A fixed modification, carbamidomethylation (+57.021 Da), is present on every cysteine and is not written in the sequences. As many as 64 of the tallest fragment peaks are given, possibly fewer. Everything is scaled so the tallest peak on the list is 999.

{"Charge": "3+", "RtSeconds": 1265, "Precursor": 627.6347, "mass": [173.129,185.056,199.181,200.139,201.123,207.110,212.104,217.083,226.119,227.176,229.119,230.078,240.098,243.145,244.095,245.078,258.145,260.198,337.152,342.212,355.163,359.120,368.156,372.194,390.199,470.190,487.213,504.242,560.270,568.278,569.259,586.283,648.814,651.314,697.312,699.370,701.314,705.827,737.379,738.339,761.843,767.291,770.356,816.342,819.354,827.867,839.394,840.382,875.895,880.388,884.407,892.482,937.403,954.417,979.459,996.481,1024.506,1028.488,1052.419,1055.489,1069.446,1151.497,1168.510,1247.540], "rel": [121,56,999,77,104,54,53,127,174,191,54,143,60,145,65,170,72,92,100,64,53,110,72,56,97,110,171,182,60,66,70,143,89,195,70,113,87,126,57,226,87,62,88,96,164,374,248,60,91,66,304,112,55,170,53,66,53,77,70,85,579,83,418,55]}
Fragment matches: 390.199: y(3), 504.242: y(4), 651.314: y(5), 738.339: y(6), 839.394: y(7), 954.417: y(8), 1069.446: y(9), 1168.510: y(10), 648.814: y(11)++, 705.827: y(12)++, 770.356: y(13)++, 827.867: y(14)++, 884.407: y(15)++, 227.176: b(2), 258.145: y(2)-H2O, 372.194: y(3)-H2O, 487.213: y(4)-NH3, 937.403: y(8)-NH3, 1052.419: y(9)-NH3, 1151.497: y(10)-NH3, 697.312: y(12)-NH3++, 761.843: y(13)-NH3++, 819.354: y(14)-NH3++, 875.895: y(15)-NH3++, 1024.506: b(9)-H2O, 199.181: a(2), 201.123: internal LD-CO, 217.083: internal DT, 229.119: internal LD, 243.145: internal NK, 244.095: internal EN, 245.078: internal DE, 342.212: internal NKV, 359.120: internal DEN
Candidates:
- ILDENKVDDTSFNNEK, 99%
Calculated mass: 1879.8800 Da; Precursor error: +1.2 ppm; Bonds covered: 13 of 15

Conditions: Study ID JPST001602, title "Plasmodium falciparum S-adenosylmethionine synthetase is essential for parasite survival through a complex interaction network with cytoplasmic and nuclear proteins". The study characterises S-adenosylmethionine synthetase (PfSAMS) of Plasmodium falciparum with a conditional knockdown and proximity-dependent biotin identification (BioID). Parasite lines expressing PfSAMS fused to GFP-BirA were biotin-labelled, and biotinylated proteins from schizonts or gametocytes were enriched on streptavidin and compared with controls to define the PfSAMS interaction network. Conditions of this sample: organism: Plasmodium falciparum; strain: NF54; extract: streptavidin pull-down of biotinylated proteins; method: nanoLC-MS/MS Orbitrap Exploris 480 DDA positive mode. The digesting enzyme was trypsin. How were the ions fragmented? By HCD.